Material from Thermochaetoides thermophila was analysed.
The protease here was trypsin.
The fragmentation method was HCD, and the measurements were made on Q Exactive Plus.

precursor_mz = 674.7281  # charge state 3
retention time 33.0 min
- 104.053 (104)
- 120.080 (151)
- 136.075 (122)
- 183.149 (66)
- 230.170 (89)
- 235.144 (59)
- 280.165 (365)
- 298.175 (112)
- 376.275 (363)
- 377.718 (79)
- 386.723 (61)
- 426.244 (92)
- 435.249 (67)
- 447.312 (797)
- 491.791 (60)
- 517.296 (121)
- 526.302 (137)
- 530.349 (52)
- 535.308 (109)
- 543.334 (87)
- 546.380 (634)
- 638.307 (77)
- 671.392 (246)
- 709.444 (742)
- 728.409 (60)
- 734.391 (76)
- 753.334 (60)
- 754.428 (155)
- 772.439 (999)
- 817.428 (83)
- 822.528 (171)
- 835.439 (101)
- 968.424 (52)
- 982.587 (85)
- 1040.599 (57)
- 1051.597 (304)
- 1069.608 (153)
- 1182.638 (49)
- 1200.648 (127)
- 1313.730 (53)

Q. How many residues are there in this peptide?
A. Residues: 14.

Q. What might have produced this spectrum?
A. {"[TMT6plex]-LAEQTPLSMLYVAK[TMT6plex]": "99%"}

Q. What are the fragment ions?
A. immonium M at 104.053, immonium Y at 136.075, cleaved tag at 230.170, internal PLS-H2O at 280.165, internal PLS at 298.175, y1 at 376.275, y2 at 447.312, b3 at 543.334, y3 at 546.380, b4 at 671.392, y4 at 709.444, b5-H2O at 754.428, b5 at 772.439, y5 at 822.528, y7 at 1040.599, b8-H2O at 1051.597, b8 at 1069.608, b9-H2O at 1182.638, b9 at 1200.648, b10 at 1313.730
Probable co-eluting peptide: [TMT6plex]-LDFETFASQDFAMGGR (3+, m/z 674.33): y6 at 638.307, b4 at 734.391, y7 at 753.334, b5 at 835.439, y9 at 968.424